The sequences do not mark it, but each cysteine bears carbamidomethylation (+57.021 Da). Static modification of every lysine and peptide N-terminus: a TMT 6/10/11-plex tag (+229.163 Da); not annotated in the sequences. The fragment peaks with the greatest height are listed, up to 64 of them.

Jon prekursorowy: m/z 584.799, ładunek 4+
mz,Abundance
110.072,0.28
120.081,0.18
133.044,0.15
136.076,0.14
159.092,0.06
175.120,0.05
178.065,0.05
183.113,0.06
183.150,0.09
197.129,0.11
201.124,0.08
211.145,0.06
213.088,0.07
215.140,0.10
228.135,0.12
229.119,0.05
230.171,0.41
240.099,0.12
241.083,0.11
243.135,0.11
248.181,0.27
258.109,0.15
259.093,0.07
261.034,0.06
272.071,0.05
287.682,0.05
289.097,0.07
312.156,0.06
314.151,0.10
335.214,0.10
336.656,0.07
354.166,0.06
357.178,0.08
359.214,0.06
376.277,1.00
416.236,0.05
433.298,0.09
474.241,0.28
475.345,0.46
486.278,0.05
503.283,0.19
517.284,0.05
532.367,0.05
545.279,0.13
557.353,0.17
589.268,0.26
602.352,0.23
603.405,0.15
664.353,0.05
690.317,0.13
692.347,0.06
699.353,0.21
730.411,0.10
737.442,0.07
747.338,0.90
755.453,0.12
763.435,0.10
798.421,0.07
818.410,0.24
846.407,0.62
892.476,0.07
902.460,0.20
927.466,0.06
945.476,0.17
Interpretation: EN(deam)DTGVVQQ(deam)LEECQVK
ID confidence: weak
Other candidates: EN(deam)DTGVVQ(deam)QLEECQVK, weak
Species: Mus musculus; Observed mass: 2335.167 Da
Peak annotations (best match):
* 133.044 = imm(C(cam))
* 215.140 = internal Q(deam)L-CO
* 228.135 = internal VQ
* 230.171 = cleaved tag
* 241.083 = internal EE-H2O
* 243.135 = internal Q(deam)L
* 258.109 = internal QQ(deam)
* 259.093 = internal EE
* 289.097 = internal CQ
* 357.178 = internal VQQ(deam)
* 359.214 = b1
* 376.277 = y1
* 474.241 = b2
* 475.345 = y2
* 589.268 = b3
* 603.405 = y3
* 690.317 = b4
* 747.338 = b5
* 763.435 = y4
* 818.410 = a6
* 846.407 = b6
* 892.476 = y5
* 927.466 = b7-H2O
* 945.476 = b7

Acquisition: Taxonomy: Mus musculus. Recorded for this sample: strain: C57BL/6J; material: pancreatic islets.